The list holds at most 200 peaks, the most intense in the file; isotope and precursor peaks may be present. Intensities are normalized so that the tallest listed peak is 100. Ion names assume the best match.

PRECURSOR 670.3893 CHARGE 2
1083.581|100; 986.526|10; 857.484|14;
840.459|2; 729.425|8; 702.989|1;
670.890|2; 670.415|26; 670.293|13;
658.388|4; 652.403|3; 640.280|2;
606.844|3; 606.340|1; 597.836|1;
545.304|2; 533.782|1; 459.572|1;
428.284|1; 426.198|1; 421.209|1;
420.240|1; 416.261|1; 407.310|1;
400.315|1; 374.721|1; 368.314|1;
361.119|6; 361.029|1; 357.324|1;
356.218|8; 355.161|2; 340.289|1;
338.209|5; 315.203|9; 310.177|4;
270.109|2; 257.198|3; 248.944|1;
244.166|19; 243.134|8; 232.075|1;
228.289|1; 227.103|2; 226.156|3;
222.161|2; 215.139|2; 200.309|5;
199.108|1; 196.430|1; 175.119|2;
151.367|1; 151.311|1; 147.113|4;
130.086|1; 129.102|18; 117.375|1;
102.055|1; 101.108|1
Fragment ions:
a_1 101.108
immonium E 102.055
y_1 175.119
internal PE-CO 199.108
internal LE-CO 215.139
internal KP 226.156
internal PE 227.103
internal LE 243.134
b_2 257.198
internal PEQ 355.161
y_3 416.261
y_7-H2O(2+) 420.240
internal PEQA 426.198
y_9-NH3(2+) 533.782
y_4 545.304
y_10(2+) 606.340
y_5 658.388
y_6 729.425
y_7-NH3 840.459
y_7 857.484
y_8 986.526
y_9 1083.581
Best candidate: KKPEQALEQIR
Estimated confidence: firm
Other candidates: none
Mods: none
Chemical formula: C58H102N18O18
Precursor mass error: +1.6 ppm
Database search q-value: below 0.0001
Order not shown by the fragments: Q9-I10

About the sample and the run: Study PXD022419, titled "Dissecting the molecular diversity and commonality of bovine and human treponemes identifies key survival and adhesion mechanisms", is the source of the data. Conditions of this sample: organism: Treponema phagedenis; material: cell pellet. Cleavage enzyme: trypsin. The mass spectrometer used for acquisition was Q Exactive.